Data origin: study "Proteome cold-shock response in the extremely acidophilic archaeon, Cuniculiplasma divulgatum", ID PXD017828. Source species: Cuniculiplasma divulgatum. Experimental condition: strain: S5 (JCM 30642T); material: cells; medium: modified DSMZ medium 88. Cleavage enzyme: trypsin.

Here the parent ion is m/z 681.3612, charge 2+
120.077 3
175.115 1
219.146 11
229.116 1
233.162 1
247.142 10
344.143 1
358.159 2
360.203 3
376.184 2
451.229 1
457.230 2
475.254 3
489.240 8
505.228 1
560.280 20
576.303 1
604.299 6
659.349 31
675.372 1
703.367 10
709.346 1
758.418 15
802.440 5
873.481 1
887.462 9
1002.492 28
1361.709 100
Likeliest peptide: VFLDEVVAEANR
Match probability: 90%
Runners-up: none close
PTMs: none
Monoisotopic mass: 1360.6987 Da
Explained intensity: 96%
Protein's organism: Cuniculiplasma divulgatum
Precursor neutral mass: 1360.708 Da
Residues whose order the peaks leave open: V1-F2, A10-R12
Fragment annotation: 219.146 (a2+); 247.142 (b2+); 358.159 (int. LDE); 360.203 (y3+); 457.230 (int. LDEV); 475.254 (b4+); 489.240 (y4+); 505.228 (int. FLDE); 560.280 (y5+); 576.303 (a5+); 604.299 (b5+); 659.349 (y6+); 675.372 (a6+); 703.367 (b6+); 758.418 (y7+); 802.440 (b7+); 873.481 (b8+); 887.462 (y8+); 1002.492 (y9+); 1361.709 (parent+)